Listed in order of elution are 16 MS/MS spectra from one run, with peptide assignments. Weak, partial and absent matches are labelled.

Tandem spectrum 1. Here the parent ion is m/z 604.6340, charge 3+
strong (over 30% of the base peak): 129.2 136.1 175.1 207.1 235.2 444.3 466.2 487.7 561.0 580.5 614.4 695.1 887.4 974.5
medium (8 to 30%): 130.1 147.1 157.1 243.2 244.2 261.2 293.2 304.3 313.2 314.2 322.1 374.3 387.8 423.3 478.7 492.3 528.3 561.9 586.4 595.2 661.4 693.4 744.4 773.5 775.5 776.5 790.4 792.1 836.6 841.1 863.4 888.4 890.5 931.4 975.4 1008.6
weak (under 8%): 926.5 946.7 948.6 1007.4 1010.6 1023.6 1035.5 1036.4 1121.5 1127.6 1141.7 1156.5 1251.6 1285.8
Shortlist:
1) EEDIYWECVLRLNK isolated at M+2, 80%
Measured neutral mass: 1810.880 Da (M+2 peak)
Explained peaks:
136.1  imm(Y)
129.2  y(1)-H2O
561.0  y(13)+++
974.5  y(8)
487.7  y(8)++
423.3  y(7)++
776.5  y(12)++
243.2  y(2)-H2O
975.4  y(8) isotope
478.7  y(8)-H2O++
775.5  b(12)++
147.1  y(1)
322.1  y(5)++
374.3  y(3)
387.8  y(9)+++
261.2  y(2)
841.1  y(13)++
836.6  b(6)

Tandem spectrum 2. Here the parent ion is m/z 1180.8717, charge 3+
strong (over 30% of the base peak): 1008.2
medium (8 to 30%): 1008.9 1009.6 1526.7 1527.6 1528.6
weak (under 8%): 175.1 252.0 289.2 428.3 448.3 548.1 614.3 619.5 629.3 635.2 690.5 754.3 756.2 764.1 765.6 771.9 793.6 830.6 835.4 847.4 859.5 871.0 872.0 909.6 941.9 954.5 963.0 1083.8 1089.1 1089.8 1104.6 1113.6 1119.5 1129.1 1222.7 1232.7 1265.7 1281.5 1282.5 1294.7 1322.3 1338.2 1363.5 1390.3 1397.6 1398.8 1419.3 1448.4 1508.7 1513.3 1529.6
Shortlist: no confident match
Measured neutral mass: 3539.593 Da

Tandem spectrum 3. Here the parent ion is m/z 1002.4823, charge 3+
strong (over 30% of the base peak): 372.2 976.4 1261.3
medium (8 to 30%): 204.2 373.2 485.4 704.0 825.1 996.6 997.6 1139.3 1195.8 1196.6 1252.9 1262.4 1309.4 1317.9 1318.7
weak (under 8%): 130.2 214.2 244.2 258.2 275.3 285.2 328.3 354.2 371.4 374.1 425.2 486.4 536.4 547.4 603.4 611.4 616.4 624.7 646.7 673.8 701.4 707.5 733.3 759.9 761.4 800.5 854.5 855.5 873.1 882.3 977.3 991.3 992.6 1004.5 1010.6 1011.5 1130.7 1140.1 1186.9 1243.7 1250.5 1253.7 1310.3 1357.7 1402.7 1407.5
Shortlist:
1) GRGGPPGQFHDNAN(deam)GGQNGTVQEIMIPAGK, 50%
2) GRGGPPGQFHDN(deam)ANGGQNGTVQEIMIPAGK, 40%
The site of the modification is ambiguous.
Measured neutral mass: 3004.425 Da
Explained peaks, taking the likeliest candidate:
372.2  y(4)
1261.3  b(25)++
1317.9  b(26)++
1195.8  b(24)++
373.2  y(4) isotope
204.2  y(2)
704.0  b(14)++
1139.3  b(23)++
996.6  parent-H2O+++
1309.4  b(26)-NH3++
485.4  y(5)
825.1  b(17)++
616.4  y(6)
1010.6  b(21)++
800.5  y(16)++
854.5  b(9)
1243.7  y(12)
275.3  y(3)
328.3  b(4)
258.2  y(3)-NH3
486.4  y(5) isotope
425.2  b(5)
130.2  y(1)-NH3
214.2  b(2)

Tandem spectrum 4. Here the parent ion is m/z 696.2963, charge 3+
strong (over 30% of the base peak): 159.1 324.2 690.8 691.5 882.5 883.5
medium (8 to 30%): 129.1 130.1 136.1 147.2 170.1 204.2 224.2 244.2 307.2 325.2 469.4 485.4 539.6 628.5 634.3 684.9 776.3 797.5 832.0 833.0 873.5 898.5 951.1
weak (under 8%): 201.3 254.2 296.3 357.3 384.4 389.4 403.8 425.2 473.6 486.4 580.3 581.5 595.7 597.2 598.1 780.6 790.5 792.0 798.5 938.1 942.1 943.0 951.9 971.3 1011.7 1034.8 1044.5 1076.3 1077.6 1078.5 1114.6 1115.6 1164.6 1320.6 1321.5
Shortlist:
1) WHTGERPFM[+15.9949]CTWS[-18.0106]YCGK, 35%
Measured neutral mass: 2085.867 Da
Explained peaks:
690.8  parent-H2O+++
882.5  y(15)++
324.2  b(2)
159.1  imm(W)
832.0  y(14)++
634.3  y(16)+++
129.1  y(1)-H2O
951.1  y(16)++
307.2  y(3)
873.5  y(15)-H2O++
136.1  imm(Y)
147.2  y(1)
204.2  y(2)
296.3  a(2)
425.2  b(3)
1076.3  y(9)
384.4  b(6)++
1320.6  y(11)
1321.5  y(11) isotope
1011.7  b(8)

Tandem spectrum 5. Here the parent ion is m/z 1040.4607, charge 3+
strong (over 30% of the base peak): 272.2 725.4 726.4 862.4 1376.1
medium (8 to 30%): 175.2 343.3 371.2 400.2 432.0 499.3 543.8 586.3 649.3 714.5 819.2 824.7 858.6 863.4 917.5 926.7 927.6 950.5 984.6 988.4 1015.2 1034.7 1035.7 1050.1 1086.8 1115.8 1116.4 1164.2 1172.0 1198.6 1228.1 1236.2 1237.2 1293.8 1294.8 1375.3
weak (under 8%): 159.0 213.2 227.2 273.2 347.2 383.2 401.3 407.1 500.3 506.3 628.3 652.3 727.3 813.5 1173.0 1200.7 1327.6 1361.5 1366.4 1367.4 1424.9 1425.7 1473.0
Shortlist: unassigned
Measured neutral mass: 3118.360 Da

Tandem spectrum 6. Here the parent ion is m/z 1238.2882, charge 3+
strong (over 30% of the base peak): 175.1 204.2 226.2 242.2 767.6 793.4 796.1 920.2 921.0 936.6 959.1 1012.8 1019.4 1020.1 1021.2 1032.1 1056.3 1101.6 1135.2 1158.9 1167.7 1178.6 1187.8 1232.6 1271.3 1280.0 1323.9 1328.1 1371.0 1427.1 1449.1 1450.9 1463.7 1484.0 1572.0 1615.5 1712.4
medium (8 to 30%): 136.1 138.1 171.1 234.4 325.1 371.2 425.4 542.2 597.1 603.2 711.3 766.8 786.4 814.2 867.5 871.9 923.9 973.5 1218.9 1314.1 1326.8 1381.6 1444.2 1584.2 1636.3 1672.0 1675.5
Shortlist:
1) LQELSSKADEASELACPTPKEDGLAQQQTQLNLR isolated at M+1, 25%
2) LQELSSKADEASELACPTPKEDGLAQ[+0.9840]QQTQLNLR, 15%
3) LQELSSKADEASELACPTPKEDGLAQQ[+0.9840]QTQLNLR, 15%
4) LQELSSKADEASELACPTPKEDGLAQQQ[+0.9840]TQLNLR, 15%
Measured neutral mass: 3711.843 Da (M+1 peak)
Explained peaks, taking the likeliest candidate:
920.2  y(16)++
242.2  b(2)
1463.7  y(27)++
1371.0  y(25)++
175.1  y(1)
1019.4  y(18)++
1101.6  b(10)
371.2  b(3)
786.4  b(7)

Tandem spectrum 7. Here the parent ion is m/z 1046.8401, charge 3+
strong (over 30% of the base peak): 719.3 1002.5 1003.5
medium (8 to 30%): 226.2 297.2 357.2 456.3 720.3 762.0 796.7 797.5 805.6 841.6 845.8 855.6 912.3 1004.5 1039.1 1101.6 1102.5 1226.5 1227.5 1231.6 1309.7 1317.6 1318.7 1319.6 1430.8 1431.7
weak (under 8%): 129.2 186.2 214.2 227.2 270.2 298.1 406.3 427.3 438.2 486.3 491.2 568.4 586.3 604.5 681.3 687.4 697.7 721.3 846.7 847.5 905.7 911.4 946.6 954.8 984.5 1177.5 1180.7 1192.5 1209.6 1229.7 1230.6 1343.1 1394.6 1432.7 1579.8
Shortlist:
1) VSGPDPKPGSNCSPAQSVLSEVPSVPTN[+0.9840]GMAK, 85%
Measured neutral mass: 3137.498 Da
Explained peaks:
1002.5  y(10)
719.3  y(7)
1101.6  y(11)
1317.6  y(13)
456.3  b(5)
1318.7  y(13) isotope
720.3  y(7) isotope
226.2  b(3)-H2O
1309.7  b(27)++
805.6  b(17)++
1102.5  y(11) isotope
796.7  b(17)-H2O++
1226.5  b(13)
1430.8  y(14)
1431.7  y(14) isotope
1227.5  b(13) isotope
762.0  b(16)++
129.2  y(1)-H2O
406.3  y(4)
984.5  y(10)-H2O
911.4  b(19)++
681.3  b(7)
1209.6  b(13)-NH3
1394.6  b(15)
1230.6  y(12)
438.2  b(5)-H2O
1229.7  y(25)++

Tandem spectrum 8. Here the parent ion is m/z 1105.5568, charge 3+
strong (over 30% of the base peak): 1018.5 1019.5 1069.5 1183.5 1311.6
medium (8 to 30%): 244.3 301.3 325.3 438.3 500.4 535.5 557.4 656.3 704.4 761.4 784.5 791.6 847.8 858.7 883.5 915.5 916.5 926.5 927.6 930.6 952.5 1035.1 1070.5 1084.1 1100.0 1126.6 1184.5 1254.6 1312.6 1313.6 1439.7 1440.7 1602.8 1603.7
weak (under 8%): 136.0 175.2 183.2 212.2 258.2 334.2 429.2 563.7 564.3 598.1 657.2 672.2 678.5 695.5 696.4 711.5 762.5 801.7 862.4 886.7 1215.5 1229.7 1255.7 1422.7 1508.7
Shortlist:
1) RKELEQVC[+31.9898]NPIISGLYQGAGGPGPGGFGAQGPK, 40%
Measured neutral mass: 3313.649 Da
Explained peaks:
1018.5  b(8)
1069.5  y(12)
1019.5  b(8) isotope
1183.5  y(14)
1311.6  y(16)
1184.5  y(14) isotope
915.5  y(10)
1126.6  y(13)
1070.5  y(12) isotope
1312.6  y(16) isotope
301.3  y(3)
883.5  b(7)
535.5  y(12)++
1254.6  y(15)
1439.7  y(17)
557.4  y(6)
1602.8  y(18)
656.3  b(5) or y(16)++
244.3  y(2)
761.4  y(8)
1440.7  y(17) isotope
704.4  y(7)
784.5  b(6)
916.5  y(10) isotope
858.7  y(19)++
930.6  y(21)++
500.4  y(5)
1603.7  y(18) isotope
1422.7  y(17)-NH3
1255.7  y(15) isotope
563.7  y(13)++
429.2  y(4)
136.0  imm(Y)
1229.7  b(10)

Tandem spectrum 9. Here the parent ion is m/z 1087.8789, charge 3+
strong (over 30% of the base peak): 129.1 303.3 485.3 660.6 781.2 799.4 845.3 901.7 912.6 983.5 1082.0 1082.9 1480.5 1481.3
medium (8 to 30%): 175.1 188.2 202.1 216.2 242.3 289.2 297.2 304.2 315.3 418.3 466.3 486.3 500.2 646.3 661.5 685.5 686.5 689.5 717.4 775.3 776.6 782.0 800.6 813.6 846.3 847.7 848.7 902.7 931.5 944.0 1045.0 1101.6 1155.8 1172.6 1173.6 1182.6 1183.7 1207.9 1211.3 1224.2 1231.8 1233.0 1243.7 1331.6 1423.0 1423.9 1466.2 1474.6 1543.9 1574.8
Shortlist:
1) RVEELGDLAQ(deam)AHIQQLSEAAGEDDHFLIR, 50%
2) RVEELGDLAQAHIQQLSEAAGEDDHFLIR isolated at M+1, 25%
3) RVEELGDLAQAHIQ(deam)QLSEAAGEDDHFLIR, 10%
4) RVEELGDLAQAHIQQ(deam)LSEAAGEDDHFLIR, 5%
Measured neutral mass: 3260.615 Da
Explained peaks, taking the likeliest candidate:
1082.0  parent-H2O+++
912.6  b(8)
983.5  b(9)
901.7  b(16)++
845.3  b(15)++
799.4  b(7)
781.2  b(14)++
175.1  y(1)
1243.7  y(11)
1172.6  y(10)
685.5  y(5)
1101.6  y(9)
717.4  b(13)++ or y(19)+++
1231.8  b(23)++

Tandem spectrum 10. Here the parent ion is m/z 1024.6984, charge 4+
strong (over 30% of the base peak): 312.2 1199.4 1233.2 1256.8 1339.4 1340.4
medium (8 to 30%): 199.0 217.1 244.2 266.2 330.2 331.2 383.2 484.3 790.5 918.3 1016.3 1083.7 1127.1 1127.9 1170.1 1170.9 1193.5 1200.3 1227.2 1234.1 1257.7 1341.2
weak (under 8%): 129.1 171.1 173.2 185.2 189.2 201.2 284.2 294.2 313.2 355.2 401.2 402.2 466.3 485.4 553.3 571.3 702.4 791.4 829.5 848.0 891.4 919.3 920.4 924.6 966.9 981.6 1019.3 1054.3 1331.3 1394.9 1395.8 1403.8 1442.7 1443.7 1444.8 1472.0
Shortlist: no peptide assigned
Measured neutral mass: 4094.764 Da

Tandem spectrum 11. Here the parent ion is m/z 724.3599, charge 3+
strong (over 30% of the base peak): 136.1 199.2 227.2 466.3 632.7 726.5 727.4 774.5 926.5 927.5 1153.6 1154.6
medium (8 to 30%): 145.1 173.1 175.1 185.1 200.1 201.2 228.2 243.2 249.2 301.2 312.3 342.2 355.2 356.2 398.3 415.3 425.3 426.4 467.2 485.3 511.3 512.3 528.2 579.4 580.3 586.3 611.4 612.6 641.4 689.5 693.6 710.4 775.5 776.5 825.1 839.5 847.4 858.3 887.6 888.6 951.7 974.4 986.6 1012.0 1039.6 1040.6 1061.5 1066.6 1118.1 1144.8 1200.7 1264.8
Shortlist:
1) MVYQTSLCSCSVNIRVPNR isolated at M+1, 80%
Measured neutral mass: 2170.058 Da (M+1 peak)
Explained peaks:
926.5  b(8)
927.5  b(8) isotope
136.1  imm(Y)
774.5  y(14)++
579.4  y(10)++
175.1  y(1)
243.2  y(4)++
145.1  y(2)++
528.2  y(9)++
710.4  b(6)
485.3  y(4)
825.1  y(15)++
641.4  y(5)

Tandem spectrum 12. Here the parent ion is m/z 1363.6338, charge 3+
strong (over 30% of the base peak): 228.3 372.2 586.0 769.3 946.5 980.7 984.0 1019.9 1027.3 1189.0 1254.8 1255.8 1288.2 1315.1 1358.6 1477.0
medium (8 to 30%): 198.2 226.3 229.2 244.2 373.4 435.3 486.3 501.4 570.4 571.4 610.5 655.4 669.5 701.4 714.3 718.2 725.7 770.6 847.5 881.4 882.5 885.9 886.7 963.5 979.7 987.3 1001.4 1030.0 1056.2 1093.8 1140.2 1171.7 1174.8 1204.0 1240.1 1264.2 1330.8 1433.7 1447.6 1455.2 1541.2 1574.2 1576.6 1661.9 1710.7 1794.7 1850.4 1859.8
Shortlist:
1) VQVQDVVLKDEFSSFSELSSASEEDDKEDSAWEPQK isolated at M+1, 75%
2) VQVQ(deam)DVVLKDEFSSFSELSSASEEDDKEDSAWEPQK, 5%
A deamidated peptide is hard to tell from a heavier isotope of the unmodified one.
Measured neutral mass: 4087.880 Da (M+1 peak)
Explained peaks, taking the likeliest candidate:
372.2  y(3)
228.3  b(2)
1027.3  y(27)+++
1019.9  y(18)++
1254.8  y(33)+++
1315.1  b(35)+++
1576.6  y(13)
501.4  y(4)
669.5  b(6)
570.4  b(5)
881.4  b(8)
373.4  y(3) isotope
1794.7  b(32)++
1447.6  y(12)
1710.7  y(30)++

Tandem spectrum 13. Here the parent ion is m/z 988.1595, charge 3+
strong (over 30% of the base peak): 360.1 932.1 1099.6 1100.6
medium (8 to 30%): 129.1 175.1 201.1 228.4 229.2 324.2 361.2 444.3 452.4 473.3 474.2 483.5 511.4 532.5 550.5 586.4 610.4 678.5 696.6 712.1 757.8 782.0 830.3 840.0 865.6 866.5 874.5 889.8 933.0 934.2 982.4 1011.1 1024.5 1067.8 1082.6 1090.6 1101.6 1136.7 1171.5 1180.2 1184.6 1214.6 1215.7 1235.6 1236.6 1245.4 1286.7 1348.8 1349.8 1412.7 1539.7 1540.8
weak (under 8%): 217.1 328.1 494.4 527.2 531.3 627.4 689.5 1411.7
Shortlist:
1) DLMLMSHLQDNIQHADPPVQ(deam)ILYNR, 80%
Measured neutral mass: 2961.457 Da
Explained peaks:
1100.6  y(9)
932.1  b(16)++
360.1  b(3)
1236.6  y(21)-H2O++
229.2  b(2)
1215.7  y(10)
1184.6  b(10)
1180.2  y(20)++
1286.7  y(11)
1101.6  y(9) isotope
982.4  parent-H2O+++
1082.6  y(9)-H2O
473.3  b(4)
1539.7  b(13)
201.1  a(2)
874.5  b(15)++
1136.7  y(19)++
865.6  b(15)-H2O++
1540.8  b(13) isotope
586.4  b(5)-H2O
678.5  y(5)
452.4  y(3)
175.1  y(1)
1411.7  b(12)

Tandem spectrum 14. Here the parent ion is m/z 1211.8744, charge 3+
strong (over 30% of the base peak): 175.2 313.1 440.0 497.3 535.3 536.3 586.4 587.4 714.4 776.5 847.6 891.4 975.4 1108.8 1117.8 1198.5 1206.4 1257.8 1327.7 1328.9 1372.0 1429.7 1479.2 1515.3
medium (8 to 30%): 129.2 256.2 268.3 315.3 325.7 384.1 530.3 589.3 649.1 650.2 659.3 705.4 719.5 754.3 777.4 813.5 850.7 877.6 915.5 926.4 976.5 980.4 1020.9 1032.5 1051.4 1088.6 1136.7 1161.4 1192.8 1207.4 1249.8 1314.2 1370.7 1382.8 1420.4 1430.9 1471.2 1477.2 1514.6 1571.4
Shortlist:
1) KADYQAVDDEIEAN(deam)LEEFDISEDDIDDGFRR, 35%
2) KADYQAVDDEIEANLEEFDISEDDIDDGFRR isolated at M+1, 10%
Measured neutral mass: 3632.601 Da
Explained peaks, taking the likeliest candidate:
535.3  y(4)
776.5  b(7)
497.3  y(8)++
1108.8  y(9)
440.0  y(7)++
1479.2  y(25)++
1372.0  y(23)++
175.2  y(1)
891.4  b(8)
1429.7  y(24)++
315.3  b(3)
325.7  y(5)++
777.4  b(7) isotope
1514.6  y(26)++
650.2  y(5)
659.3  b(6)-H2O
268.3  y(4)++
719.5  y(12)++
589.3  b(5)-NH3
1032.5  b(18)-H2O++
850.7  y(14)++

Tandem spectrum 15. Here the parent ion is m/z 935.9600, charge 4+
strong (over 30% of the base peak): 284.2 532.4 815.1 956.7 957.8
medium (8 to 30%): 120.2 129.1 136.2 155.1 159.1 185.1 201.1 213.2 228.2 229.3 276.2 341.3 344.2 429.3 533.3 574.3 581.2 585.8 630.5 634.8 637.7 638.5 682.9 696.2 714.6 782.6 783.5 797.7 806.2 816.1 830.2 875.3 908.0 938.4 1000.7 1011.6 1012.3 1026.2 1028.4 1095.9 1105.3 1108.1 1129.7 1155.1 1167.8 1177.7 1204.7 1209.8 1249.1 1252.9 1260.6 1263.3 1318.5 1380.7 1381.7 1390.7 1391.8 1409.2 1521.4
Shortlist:
1) LNLLQSHPQEVMYFQPGEPFGSVEDDHIPFLR isolated at M+1, 50%
2) LNLLQSHPQ(deam)EVMYFQPGEPFGSVEDDHIPFLR, 20%
3) LNLLQ(deam)SHPQEVMYFQPGEPFGSVEDDHIPFLR, 10%
Measured neutral mass: 3739.811 Da (M+1 peak)
Explained peaks, taking the likeliest candidate:
956.7  y(17)++
532.4  y(4)
815.1  y(14)++
228.2  b(2)
136.2  imm(Y)
1011.6  y(18)-H2O++
696.2  b(12)++
908.0  y(16)++
630.5  b(11)++
120.2  imm(F)
341.3  b(3)
1105.3  b(19)++
1390.7  b(12)
1012.3  y(8) or y(18)-NH3++
1391.8  b(12) isotope
782.6  y(6)
533.3  y(4) isotope
1209.8  y(31)+++

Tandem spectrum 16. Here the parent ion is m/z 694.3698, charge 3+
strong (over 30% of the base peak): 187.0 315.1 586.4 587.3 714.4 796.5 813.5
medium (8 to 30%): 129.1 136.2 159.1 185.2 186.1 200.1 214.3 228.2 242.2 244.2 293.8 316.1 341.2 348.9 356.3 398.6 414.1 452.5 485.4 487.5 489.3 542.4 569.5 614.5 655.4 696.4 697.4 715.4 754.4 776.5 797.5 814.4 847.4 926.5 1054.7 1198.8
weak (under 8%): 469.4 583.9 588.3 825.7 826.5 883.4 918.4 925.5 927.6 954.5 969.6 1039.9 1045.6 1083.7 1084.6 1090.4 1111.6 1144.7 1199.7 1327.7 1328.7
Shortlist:
1) GAGKAPLNVQ(deam)FNSPLPGDAVK, 25%
2) GAGKAPLN(deam)VQFNSPLPGDAVK, 25%
The site of the modification is ambiguous.
Measured neutral mass: 2080.088 Da
Explained peaks, taking the likeliest candidate:
586.4  y(6)
796.5  y(8)
587.3  y(6) isotope
186.1  b(3)
293.8  y(6)++
159.1  y(3)++
797.5  y(8) isotope
228.2  y(2)-H2O
129.1  b(2)
489.3  y(5)
1198.8  b(12)
469.4  b(10)++
825.7  b(17)++
1199.7  b(12) isotope
918.4  b(19)++
1144.7  y(11)

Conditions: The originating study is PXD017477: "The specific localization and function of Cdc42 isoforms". The analysed material came from Homo sapiens. Sample conditions: strain: HEK; material: cell lysate; extract: GFP-Trap immunoprecipitation, on-bead trypsin/LysC digest; time: 2 days after transfection. The proteins had been digested by trypsin. Measured on Orbitrap Fusion (HCD). Fragments were measured at unit resolution, so match them within 0.5 m/z.